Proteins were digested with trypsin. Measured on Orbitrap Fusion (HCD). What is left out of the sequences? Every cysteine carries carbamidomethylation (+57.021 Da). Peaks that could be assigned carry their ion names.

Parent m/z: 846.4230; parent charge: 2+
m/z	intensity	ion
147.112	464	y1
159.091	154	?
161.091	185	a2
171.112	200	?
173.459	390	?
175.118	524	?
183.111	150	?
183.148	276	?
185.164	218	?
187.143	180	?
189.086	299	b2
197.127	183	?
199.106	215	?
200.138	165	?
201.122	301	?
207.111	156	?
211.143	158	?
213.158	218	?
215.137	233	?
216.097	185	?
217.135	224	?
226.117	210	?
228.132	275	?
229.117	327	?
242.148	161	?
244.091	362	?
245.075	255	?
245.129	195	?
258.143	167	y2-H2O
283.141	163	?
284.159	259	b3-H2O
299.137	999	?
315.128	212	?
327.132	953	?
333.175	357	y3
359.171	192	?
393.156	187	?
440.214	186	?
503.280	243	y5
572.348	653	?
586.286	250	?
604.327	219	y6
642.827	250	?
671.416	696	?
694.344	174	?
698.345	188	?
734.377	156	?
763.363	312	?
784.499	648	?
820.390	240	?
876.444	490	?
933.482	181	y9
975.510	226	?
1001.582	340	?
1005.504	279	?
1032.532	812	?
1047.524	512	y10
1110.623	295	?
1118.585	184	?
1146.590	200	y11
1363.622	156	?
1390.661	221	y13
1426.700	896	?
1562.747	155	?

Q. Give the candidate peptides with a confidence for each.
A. TSIDEVNDTLTGLGEK
Probability: 99%
Alternatives: none found

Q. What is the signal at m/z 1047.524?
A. m/z 1047.524 is y10: the last 10 residues (NDTLTGLGEK), charge 1+.